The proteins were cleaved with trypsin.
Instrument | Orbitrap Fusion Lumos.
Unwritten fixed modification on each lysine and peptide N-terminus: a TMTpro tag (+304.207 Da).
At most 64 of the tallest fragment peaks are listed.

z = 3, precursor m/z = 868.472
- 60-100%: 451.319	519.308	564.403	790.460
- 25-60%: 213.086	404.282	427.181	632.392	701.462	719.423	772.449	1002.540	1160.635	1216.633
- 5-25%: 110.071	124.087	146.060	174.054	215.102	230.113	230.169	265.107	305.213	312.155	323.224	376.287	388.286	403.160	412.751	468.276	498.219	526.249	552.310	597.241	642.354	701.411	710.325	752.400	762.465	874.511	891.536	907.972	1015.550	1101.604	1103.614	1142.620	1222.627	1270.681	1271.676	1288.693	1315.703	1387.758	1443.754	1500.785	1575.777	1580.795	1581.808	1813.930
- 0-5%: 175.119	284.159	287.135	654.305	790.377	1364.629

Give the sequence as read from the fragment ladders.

From precursor m/z 868.472 and charge 3+, the neutral mass comes to 2602.394 Da.

y ions, from the C-terminus, starting at water plus a proton (19.018):
y1 451.319: +432.301 = K(+304.21)
y2 564.403: +113.084 = L/I
y3 701.462: +137.059 = H
y4 891.536: +190.074 = W(+3.99)
y6 1103.614: +212.078 = a gap that could be D + P
y7 1160.635: +57.021 = G
y8 1288.693: +128.058 = Q
y9 1387.758: +99.065 = V
y? 1813.930: +426.172 = an unread stretch
From the end of the y ladder to the whole peptide (MH+): 789.47 = an unread stretch

Start at 1.007 (a proton) and follow the b series from the N-terminus:
b1 404.282: +403.275 = V with the terminal +304.21
b2 519.308: +115.026 = D
b3 632.392: +113.084 = L/I
b4 719.423: +87.031 = S
b5 790.460: +71.037 = A
b7 1002.540: +212.080 = a gap that could be D + P
b8 1101.604: +99.064 = V
b9 1216.633: +115.029 = D
b10 1315.703: +99.070 = V
b11 1443.754: +128.051 = Q
b12 1500.785: +57.031 = G

Combined: VDLSA(212.080 Da)VDVQG(212.078 Da)W[+3.9949]HLK. These steps give only the mass of each gap. L stands for leucine or isoleucine, which have the same mass.

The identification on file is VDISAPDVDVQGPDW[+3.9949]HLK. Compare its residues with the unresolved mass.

- PD: calculated 212.080, observed 212.080
- PD: calculated 212.080, observed 212.078
Its calculated mass is 2602.389 Da, and the precursor gives 2602.394.

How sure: 0.90
Fragment assignments:
m/z 110.071: immonium H
m/z 213.086: internal PD
m/z 215.102: internal DV
m/z 305.213: intact tag
m/z 312.155: internal PDV
m/z 376.287: a1
m/z 403.160: internal PDW[+3.9949]
m/z 404.282: b1
m/z 427.181: internal PDVD
m/z 451.319: y1
m/z 519.308: b2
m/z 526.249: internal PDVDV
m/z 552.310: y6(2+)
m/z 564.403: y2
m/z 632.392: b3
m/z 654.305: internal PDVDVQ
m/z 701.411: b4-H2O
m/z 701.462: y3
m/z 719.423: b4
m/z 762.465: a5
m/z 772.449: b5-H2O
m/z 790.460: b5
m/z 874.511: y4-NH3
m/z 891.536: y4
m/z 1002.540: b7
m/z 1101.604: b8
m/z 1103.614: y6
m/z 1142.620: y7-H2O
m/z 1160.635: y7
m/z 1216.633: b9
m/z 1270.681: y8-H2O
m/z 1271.676: y8-NH3
m/z 1288.693: y8
m/z 1315.703: b10
m/z 1387.758: y9
m/z 1443.754: b11
m/z 1500.785: b12
m/z 1580.795: b13-NH3
m/z 1813.930: y13